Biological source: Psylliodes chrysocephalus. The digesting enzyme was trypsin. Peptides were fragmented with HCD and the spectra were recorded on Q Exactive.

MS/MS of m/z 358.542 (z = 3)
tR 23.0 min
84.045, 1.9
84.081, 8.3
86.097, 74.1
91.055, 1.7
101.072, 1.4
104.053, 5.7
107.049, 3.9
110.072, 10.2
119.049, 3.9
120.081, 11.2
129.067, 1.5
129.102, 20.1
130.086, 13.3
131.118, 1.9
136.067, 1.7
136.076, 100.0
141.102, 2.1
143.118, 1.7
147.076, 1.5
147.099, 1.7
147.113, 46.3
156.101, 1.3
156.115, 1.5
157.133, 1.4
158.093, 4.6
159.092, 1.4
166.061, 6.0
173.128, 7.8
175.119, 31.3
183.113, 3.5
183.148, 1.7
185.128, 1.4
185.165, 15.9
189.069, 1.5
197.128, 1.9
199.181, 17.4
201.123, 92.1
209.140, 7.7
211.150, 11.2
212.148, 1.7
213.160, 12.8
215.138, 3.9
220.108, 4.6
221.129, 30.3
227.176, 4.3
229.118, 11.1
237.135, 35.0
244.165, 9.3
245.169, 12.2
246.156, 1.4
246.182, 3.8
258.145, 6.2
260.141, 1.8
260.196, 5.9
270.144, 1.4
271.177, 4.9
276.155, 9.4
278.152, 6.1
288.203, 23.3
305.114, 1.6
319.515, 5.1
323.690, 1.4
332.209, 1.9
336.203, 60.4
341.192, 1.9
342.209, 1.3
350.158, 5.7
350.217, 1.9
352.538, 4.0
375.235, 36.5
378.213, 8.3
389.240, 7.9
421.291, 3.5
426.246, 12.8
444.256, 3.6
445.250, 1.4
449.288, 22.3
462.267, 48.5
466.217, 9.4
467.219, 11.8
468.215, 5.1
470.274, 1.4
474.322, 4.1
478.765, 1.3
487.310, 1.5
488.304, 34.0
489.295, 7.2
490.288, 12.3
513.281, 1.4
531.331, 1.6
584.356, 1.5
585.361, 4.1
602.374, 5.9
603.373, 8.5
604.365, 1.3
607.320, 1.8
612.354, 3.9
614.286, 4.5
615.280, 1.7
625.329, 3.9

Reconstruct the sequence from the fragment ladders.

Precursor (3+) at m/z 358.542: neutral mass 1072.604 Da.

y ladder, read from the C-terminal end, beginning with water plus a proton (19.018):
y1 175.119: +156.101 = R
y2 288.203: +113.084 = L/I
y3 375.235: +87.032 = S
y4 462.267: +87.032 = S
y5 625.329: +163.062 = Y
From the final y ion to the full peptide (MH+): 448.28 = a gap, left open

Here is the b series, read from the N-terminus and starting from a proton (1.007):
b2 237.135: +236.128 = tentatively H + V, order unknown
b3 336.203: +99.068 = V
b4 449.288: +113.085 = L/I
b5 612.354: +163.066 = Y

The steps fix (236.128 Da)VLYSSLR, where a mass stands for residues that they leave open. L stands for leucine or isoleucine, which have the same mass.

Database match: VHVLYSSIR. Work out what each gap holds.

236.128 Da is VH, whose residues add up to 236.127.
Its calculated mass is 1072.603 Da, and the precursor gives 1072.604.

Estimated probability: 0.99
Ion assignments: [(175.119, "y1 +R"), (288.203, "y2 +I"), (375.235, "y3 +S"), (462.267, "y4 +S"), (625.329, "y5 +Y"), (237.135, "b2 +VH"), (336.203, "b3 +V"), (449.288, "b4 +L"), (612.354, "b5 +Y"), (158.093, "y1-NH3"), (271.177, "y2-NH3"), (444.256, "y4-H2O"), (607.320, "y5-H2O"), (478.765, "y8-H2O 2+"), (341.192, "b6-H2O 2+"), (209.140, "a2"), (421.291, "a4"), (584.356, "a5"), (352.538, "precursor-H2O 3+"), (173.128, "int SI-CO"), (183.113, "int SI-H2O"), (185.165, "int VL-CO"), (201.123, "int SI"), (213.160, "int VL"), (350.217, "int HVL"), (513.281, "int HVLY"), (86.097, "L/I immonium"), (110.072, "H immonium"), (136.076, "Y immonium")]